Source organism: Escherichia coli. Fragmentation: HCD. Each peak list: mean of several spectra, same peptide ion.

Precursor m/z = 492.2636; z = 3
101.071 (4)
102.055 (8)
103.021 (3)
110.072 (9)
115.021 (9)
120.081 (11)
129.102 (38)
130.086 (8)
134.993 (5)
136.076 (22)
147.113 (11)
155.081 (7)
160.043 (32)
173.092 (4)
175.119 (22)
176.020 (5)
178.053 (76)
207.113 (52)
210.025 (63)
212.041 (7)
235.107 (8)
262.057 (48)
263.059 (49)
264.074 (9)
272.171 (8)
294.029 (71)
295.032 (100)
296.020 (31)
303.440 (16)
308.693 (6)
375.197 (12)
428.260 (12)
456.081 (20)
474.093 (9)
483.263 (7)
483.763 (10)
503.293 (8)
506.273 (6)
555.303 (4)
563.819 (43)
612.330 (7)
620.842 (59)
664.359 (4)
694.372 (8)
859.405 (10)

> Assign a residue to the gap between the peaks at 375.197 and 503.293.
The distance between the peaks is 128.096, which fits the residue mass of lysine (K), 128.095.

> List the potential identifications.
SFNPRAGELKAER
P(correct): 99%
Close rivals: none found

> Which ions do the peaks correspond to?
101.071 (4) unassigned
102.055 (8) imm. E
103.021 (3) unassigned
110.072 (9) unassigned
115.021 (9) unassigned
120.081 (11) imm. F
129.102 (38) unassigned
130.086 (8) unassigned
134.993 (5) unassigned
136.076 (22) unassigned
147.113 (11) unassigned
155.081 (7) unassigned
160.043 (32) unassigned
173.092 (4) unassigned
175.119 (22) y1
176.020 (5) unassigned
178.053 (76) unassigned
207.113 (52) a2
210.025 (63) unassigned
212.041 (7) unassigned
235.107 (8) b2
262.057 (48) unassigned
263.059 (49) unassigned
264.074 (9) unassigned
272.171 (8) unassigned
294.029 (71) unassigned
295.032 (100) unassigned
296.020 (31) unassigned
303.440 (16) unassigned
308.693 (6) y5^2
375.197 (12) y3
428.260 (12) unassigned
456.081 (20) unassigned
474.093 (9) unassigned
483.263 (7) unassigned
483.763 (10) unassigned
503.293 (8) y4
506.273 (6) unassigned
555.303 (4) y10-NH3^2
563.819 (43) y10^2
612.330 (7) y11-NH3^2
620.842 (59) y11^2
664.359 (4) unassigned
694.372 (8) y12^2
859.405 (10) b8

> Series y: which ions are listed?
y1, y3, y4, y5, y10, y11 and y12.

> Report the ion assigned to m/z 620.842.
The peak at m/z 620.842 is y11^2: the last 11 residues (NPRAGELKAER), charge 2+.